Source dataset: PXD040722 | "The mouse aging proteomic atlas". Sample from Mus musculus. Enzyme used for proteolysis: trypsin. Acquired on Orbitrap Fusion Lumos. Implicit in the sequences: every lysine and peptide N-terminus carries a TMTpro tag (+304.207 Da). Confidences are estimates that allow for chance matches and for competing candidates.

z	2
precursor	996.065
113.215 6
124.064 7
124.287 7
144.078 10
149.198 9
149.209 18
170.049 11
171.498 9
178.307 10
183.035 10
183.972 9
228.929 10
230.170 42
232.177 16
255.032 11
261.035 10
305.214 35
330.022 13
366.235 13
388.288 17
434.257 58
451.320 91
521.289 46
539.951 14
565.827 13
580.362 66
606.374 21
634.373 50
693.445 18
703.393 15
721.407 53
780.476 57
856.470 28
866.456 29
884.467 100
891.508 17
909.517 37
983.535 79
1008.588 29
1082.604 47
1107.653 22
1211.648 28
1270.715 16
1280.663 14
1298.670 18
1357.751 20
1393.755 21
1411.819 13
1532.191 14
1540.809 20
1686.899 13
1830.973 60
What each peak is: 451.320 [y1], 580.362 [y2], 693.445 [y3], 780.476 [y4], 909.517 [y5], 1008.588 [y6], 1107.653 [y7], 1270.715 [y8], 1357.751 [y9], 434.257 [b1], 521.289 [b2], 634.373 [b3], 721.407 [b4], 884.467 [b5], 983.535 [b6], 1082.604 [b7], 1211.648 [b8], 1298.670 [b9], 1540.809 [b11], 891.508 [y5-H2O], 703.393 [b4-H2O], 866.456 [b5-H2O], 1280.663 [b9-H2O], 1393.755 [b10-H2O], 606.374 [a3], 856.470 [a5], 305.214 [whole tag]
Candidate sequences:
#1 ESLSYVVESIEK (0.99)
Molecular formula: C77[13C]14H149N15[15N]4O29; Monoisotopic mass: 1990.1120 Da; Matched intensity: 74%; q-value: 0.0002; From protein: Rho GTPase-activating protein 35 (Arhgap35, Q91YM2); Position in protein: 669-680; Species: Mus musculus